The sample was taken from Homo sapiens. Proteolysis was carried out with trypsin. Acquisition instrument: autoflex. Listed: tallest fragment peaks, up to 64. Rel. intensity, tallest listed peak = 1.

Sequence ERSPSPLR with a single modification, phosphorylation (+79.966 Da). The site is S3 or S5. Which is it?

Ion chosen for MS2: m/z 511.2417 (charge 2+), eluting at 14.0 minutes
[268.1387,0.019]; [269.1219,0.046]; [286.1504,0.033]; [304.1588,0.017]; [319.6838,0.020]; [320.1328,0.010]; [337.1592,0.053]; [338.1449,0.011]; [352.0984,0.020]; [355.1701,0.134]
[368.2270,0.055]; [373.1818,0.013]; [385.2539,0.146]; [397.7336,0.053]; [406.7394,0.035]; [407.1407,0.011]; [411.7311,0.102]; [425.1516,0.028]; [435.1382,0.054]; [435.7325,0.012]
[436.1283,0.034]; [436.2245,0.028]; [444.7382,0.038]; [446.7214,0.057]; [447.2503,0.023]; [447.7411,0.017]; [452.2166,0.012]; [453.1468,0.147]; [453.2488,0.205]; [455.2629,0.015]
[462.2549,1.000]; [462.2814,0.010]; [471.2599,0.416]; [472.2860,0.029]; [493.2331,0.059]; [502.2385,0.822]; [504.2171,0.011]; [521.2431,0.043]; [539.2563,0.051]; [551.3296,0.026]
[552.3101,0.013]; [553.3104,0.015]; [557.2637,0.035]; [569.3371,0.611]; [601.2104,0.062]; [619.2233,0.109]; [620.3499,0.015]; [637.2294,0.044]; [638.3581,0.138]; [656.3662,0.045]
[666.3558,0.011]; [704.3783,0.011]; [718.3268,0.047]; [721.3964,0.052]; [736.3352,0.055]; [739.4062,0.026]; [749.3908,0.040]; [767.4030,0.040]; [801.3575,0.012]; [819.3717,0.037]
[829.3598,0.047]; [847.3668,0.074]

The ion evidence from b3 at 453.1468, y4 at 472.2860 and y5 at 569.3371 matches a modified S3 and not a modification on S5. Localized to S3: ERS(+79.97)PSPLR.

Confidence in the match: 0.99
Annotated peaks:
462.2549  precursor-H3PO4(2+)
502.2385  precursor-H2O(2+)
569.3371  y5
453.1468  b3
385.2539  y3
638.3581  y6-H3PO4
355.1701  b3-H3PO4
619.2233  b5-H2O
847.3668  b7
446.7214  y7(2+)
368.2270  y3-NH3
736.3352  y6
435.1382  b3-H2O
397.7336  y7-H3PO4(2+)
539.2563  b5-H3PO4
829.3598  b7-H2O
718.3268  y6-H2O
269.1219  b2-NH3
637.2294  b5
749.3908  b7-H3PO4
819.3717  a7
286.1504  b2
472.2860  y4
425.1516  a3
551.3296  y5-H2O
319.6838  y6-H3PO4(2+)
268.1387  b2-H2O
455.2629  y4-NH3
552.3101  y5-NH3